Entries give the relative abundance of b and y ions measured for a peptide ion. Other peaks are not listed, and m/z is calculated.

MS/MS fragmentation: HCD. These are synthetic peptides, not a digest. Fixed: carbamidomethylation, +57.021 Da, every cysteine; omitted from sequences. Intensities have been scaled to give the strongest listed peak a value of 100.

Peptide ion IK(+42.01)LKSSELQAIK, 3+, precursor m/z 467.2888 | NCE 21
147.1128;20 "y1"
260.1969;4 "y2"
284.1969;30 "b2"
286.6920;7 "y5++"
306.7076;4 "b5++"
331.2340;9 "y3"
350.2236;3 "b6++"
394.7292;4 "y7++"
397.2809;6 "b3"
414.7449;15 "b7++"
438.2453;4 "y8++"
459.2926;16 "y4"
471.2870;10 "b8++"
502.2928;12 "y9++"
535.3162;15 "b9++"
558.8348;100 "y10++"
570.8348;26 "b10++"
572.3766;24 "y5"
612.4079;2 "b5"
643.8876;92 "y11++"
701.4192;8 "y6"
788.4512;5 "y7"
828.4825;9 "b7"
875.4833;12 "y8"
1140.6624;3 "b10"

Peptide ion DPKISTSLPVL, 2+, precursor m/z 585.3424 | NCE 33
132.1019;13 "y1"
213.0870;3 "b2"
231.1703;13 "y2"
328.2231;100 "y3"
341.1819;9 "b3"
365.1925;2 "b7++"
421.7346;5 "b8++"
441.3072;3 "y4"
454.2660;12 "b4"
470.2609;11 "b9++"
541.2980;6 "b5"
642.3457;4 "b6"
729.3777;25 "b7"
842.4618;54 "b8"
1038.5830;2 "b10"

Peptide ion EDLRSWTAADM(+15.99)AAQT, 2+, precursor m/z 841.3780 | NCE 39
120.0655;22 "y1"
245.0768;11 "b2"
248.1241;17 "y2"
358.1609;3 "b3"
444.7141;4 "b7++"
480.2327;6 "b8++"
514.2620;30 "b4"
515.7513;2 "b9++"
601.2940;12 "b5"
787.3734;17 "b6"
888.4210;29 "b7"
959.4581;28 "b8"
1030.4952;20 "b9"
1145.5222;100 "b10"
1292.5576;3 "b11"
1324.5950;4 "y12"

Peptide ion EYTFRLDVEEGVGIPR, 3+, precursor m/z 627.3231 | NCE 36
175.1190;25 "y1"
272.1717;41 "y2"
442.2773;100 "y4"
541.3456;17 "y5"
598.3671;75 "y6"
727.4097;37 "y7"
743.9042;11 "y13++"
794.4281;48 "y14++"
856.4523;24 "y8"
875.9598;9 "y15++"
925.4414;22 "b7"
955.5208;4 "y9"
1024.5098;3 "b8"
1070.5476;4 "y10"
1153.5524;10 "b9"
1282.5950;5 "b10"
1339.6165;5 "b11"

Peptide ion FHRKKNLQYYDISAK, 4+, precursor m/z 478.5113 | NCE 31
147.1128;46 "y1"
209.6366;5 "y4++"
218.1499;22 "y2"
285.1346;10 "b2"
305.1819;69 "y3"
348.6818;4 "y6++"
351.5419;8 "b8+++"
405.8964;19 "b9+++"
406.2379;14 "b6++"
418.2660;44 "y4"
441.2357;3 "b3"
460.2508;11 "b10+++"
462.7800;11 "b7++"
498.5931;9 "b11+++"
526.8093;57 "b8++"
533.2930;100 "y5"
565.2985;3 "b13+++"
569.3307;17 "b4"
588.6566;4 "y14+++"
608.3409;93 "b9++"
689.8726;12 "b10++"
696.3563;32 "y6"
747.3860;37 "b11++"
859.4196;13 "y7"

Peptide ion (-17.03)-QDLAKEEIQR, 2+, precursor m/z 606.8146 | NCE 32
175.1190;19 "y1"
227.0663;1 "b2"
303.1775;12 "y2"
340.1503;34 "b3"
401.7245;37 "y6++"
411.1874;8 "b4"
416.2616;21 "y3"
437.2431;26 "y7++"
493.7851;24 "y8++"
539.2824;3 "b5"
545.3042;44 "y4"
551.2986;2 "y9++"
668.3250;12 "b6"
674.3468;100 "y5"
797.3676;8 "b7"
802.4418;49 "y6"
873.4789;18 "y7"
910.4517;3 "b8"
1038.5103;1 "b9"

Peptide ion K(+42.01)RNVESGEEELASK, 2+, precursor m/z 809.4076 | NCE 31
147.1128;31 "y1"
234.1448;82 "y2"
305.1819;60 "y3"
327.2139;4 "b2"
407.2143;4 "b7++"
418.2660;35 "y4"
471.7356;27 "b8++"
536.2569;49 "b9++"
540.3253;11 "b4"
547.3086;18 "y5"
600.7782;63 "b10++"
657.3203;6 "b11++"
669.3679;36 "b5"
676.3512;6 "y6"
756.3999;6 "b6"
813.4213;5 "b7"
942.4639;39 "b8"
949.4473;12 "y9"
1071.5065;36 "b9"
1078.4899;4 "y10"
1200.5491;100 "b10"
1313.6332;44 "b11"
1384.6703;58 "b12"
1471.7023;19 "b13"

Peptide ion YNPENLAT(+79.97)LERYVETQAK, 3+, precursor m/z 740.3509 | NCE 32
147.1128;20 "y1"
218.1499;15 "y2"
278.1135;67 "b2"
346.2085;4 "y3"
447.2562;19 "y4"
562.2908;4 "y9++"
576.2988;15 "y5"
618.8328;18 "y10++"
675.3672;5 "y6"
709.3398;3 "y11++"
744.8583;7 "y12++"
801.4004;18 "y13++"
838.4305;8 "y7"
858.4218;31 "y14++"
971.4695;100 "y16++"
994.5316;6 "y8"
1123.5742;6 "y9"
1236.6583;9 "y10"

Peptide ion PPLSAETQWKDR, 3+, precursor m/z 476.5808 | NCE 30
175.1190;50 "y1"
195.1128;5 "b2"
209.6241;1 "y3++"
290.1459;17 "y2"
302.6637;10 "y4++"
308.1969;7 "b3"
395.2289;5 "b4"
417.2169;23 "y6++"
418.2408;38 "y3"
466.2660;15 "b5"
481.7382;7 "y7++"
517.2567;11 "y8++"
560.7727;99 "y9++"
595.3086;35 "b6"
604.3202;79 "y4"
617.3148;53 "y10++"
627.3117;11 "b11++"
665.8411;100 "y11++"
696.3563;12 "b7"
732.3787;15 "y5"
824.4149;8 "b8"
833.4265;24 "y6"
962.4690;12 "y7"
1033.5061;11 "y8"
1120.5382;42 "y9"
1233.6222;6 "y10"